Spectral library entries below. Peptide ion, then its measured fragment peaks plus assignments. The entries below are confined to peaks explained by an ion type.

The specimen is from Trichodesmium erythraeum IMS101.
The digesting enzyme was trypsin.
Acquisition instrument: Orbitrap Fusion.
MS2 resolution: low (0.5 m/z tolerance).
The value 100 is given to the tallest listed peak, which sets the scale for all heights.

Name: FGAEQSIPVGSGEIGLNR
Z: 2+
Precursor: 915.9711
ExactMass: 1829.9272
mass_to_charge: [205.2, 258.0, 276.1, 387.2, 405.2, 406.1, 459.2, 533.2, 572.3, 602.3, 715.3, 758.4, 845.4, 902.4, 903.5, 1001.5, 1080.5, 1081.6, 1098.6, 1211.6, 1212.6, 1298.6, 1299.7]
i: [3, 4, 4, 5, 6, 2, 5, 3, 5, 4, 3, 2, 4, 10, 3, 3, 4, 5, 100, 6, 2, 8, 5]
ion: ["b2", "b3-H2O", "b3", "b4-H2O", "b4", "b4 isotope", "y4", "b5", "y5", "b6-H2O", "b7-H2O", "y7", "y8", "y9", "y9 isotope", "y10", "y11-H2O", "y11-NH3", "y11", "y12", "y12 isotope", "y13", "y13 isotope"]
ID confidence: very high

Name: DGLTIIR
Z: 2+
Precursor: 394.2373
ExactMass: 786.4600
mass_to_charge: [145.1, 158.1, 173.1, 175.1, 258.1, 268.1, 271.2, 288.2, 369.2, 401.3, 402.2, 484.3, 502.3, 585.4, 597.4, 615.4, 616.4]
i: [8, 13, 20, 73, 4, 6, 48, 48, 5, 72, 27, 7, 100, 12, 4, 18, 9]
ion: ["a2", "y1-NH3", "b2", "y1", "a3", "b3-H2O", "y2-NH3", "y2", "b4-H2O", "y3", "y3 isotope", "y4-H2O", "y4", "a6", "y5-H2O", "y5", "y5 isotope"]
ID confidence: very high

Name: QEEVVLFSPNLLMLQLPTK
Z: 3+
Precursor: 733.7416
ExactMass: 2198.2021
mass_to_charge: [147.1, 258.1, 345.2, 458.2, 468.2, 469.2, 486.3, 529.3, 568.3, 585.3, 680.3, 698.3, 699.4, 700.4, 830.5, 831.4, 871.4, 943.5]
i: [37, 33, 100, 44, 23, 24, 21, 35, 38, 29, 21, 24, 87, 34, 89, 45, 21, 34]
ion: ["y1", "b2", "y3", "y4", "b4-H2O", "b4-NH3", "b4", "y9++", "b5-NH3 or y5-H2O", "b5", "b6-H2O", "b6", "y6", "y6 isotope", "y7", "y7 isotope", "b15++", "y8"]
ID confidence: very high